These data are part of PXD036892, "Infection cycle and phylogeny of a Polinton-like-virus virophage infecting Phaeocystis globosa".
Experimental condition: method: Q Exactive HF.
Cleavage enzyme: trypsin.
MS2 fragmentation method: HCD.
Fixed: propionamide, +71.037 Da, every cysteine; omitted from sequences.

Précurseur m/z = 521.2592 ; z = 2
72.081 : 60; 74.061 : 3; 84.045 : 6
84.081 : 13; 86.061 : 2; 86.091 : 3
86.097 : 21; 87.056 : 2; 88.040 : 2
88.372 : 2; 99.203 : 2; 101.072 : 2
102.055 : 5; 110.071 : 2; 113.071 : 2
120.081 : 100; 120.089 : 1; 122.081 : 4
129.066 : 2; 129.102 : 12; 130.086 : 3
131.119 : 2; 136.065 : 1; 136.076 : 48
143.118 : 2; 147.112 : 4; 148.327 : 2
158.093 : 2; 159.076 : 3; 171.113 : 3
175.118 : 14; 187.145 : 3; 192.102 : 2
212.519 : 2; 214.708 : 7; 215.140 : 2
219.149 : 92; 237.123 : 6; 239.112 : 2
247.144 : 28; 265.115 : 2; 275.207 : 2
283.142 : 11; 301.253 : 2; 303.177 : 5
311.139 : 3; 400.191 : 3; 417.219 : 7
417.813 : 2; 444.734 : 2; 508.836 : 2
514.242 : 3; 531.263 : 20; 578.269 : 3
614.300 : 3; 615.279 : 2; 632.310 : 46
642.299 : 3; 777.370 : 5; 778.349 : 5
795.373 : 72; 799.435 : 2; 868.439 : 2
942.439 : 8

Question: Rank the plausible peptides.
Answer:
1. VFYTNNGAR, probability 99%

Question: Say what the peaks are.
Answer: 72.081 = imm. V, 74.061 = imm. T, 87.056 = imm. N, 101.072 = int GA-CO, 120.081 = imm. F, 129.066 = int GA, 136.076 = imm. Y, 158.093 = y1-NH3, 175.118 = y1, 219.149 = a2, 247.144 = b2, 283.142 = int FY-CO, 303.177 = y3, 311.139 = int FY, 400.191 = y4-NH3, 417.219 = y4, 531.263 = y5, 614.300 = y6-H2O, 615.279 = y6-NH3, 632.310 = y6, 778.349 = b7-H2O, 795.373 = y7, 942.439 = y8

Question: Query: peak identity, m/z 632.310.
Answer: m/z 632.310 is y6: the last 6 residues (TNNGAR), charge 1+.

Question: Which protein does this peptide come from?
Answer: Uncharacterized protein (PCOR1465_LOCUS360, A0A7S1HPS5, Phaeocystis cordata), residues 43 to 51.

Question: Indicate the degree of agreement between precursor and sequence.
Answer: Computed m/z 521.2592, giving -0.1 ppm error.

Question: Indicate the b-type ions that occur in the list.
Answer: b2.